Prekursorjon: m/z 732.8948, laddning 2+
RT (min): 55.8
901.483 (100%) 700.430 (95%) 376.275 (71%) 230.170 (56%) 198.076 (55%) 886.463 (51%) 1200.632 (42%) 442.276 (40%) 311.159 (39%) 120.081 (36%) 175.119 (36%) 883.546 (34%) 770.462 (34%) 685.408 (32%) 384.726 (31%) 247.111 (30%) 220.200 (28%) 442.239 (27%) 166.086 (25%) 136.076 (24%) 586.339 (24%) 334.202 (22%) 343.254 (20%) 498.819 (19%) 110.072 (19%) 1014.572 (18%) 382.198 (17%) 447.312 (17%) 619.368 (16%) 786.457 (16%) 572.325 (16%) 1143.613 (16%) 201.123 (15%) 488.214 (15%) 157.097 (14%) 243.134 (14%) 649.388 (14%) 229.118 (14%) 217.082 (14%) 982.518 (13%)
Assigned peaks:
| m/z | ion |
|---|---|
| 901.483 | b7 |
| 230.170 | cleaved tag |
| 1200.632 | b10 |
| 120.081 | immonium F |
| 685.408 | b5 |
| 166.086 | y1 |
| 1014.572 | b8 |
| 786.457 | b6 |
| 572.325 | b4 |
| 1143.613 | b9 |
Best match: [TMT6plex]-TGPSLTDLEGVF (very strong)
Calculated mass: 1463.7711 Da
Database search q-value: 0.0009
Measured neutral mass: 1463.775 Da
Specificity: one end was not made by the enzyme

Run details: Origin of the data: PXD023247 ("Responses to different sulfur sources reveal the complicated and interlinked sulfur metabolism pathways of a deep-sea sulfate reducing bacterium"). The sample was obtained from Oceanidesulfovibrio marinus. Recorded for this sample: run type: fraction series; strain: CS1; material: cells. Proteins were digested with trypsin. The spectra come from Q Exactive Plus, and fragmentation was by HCD.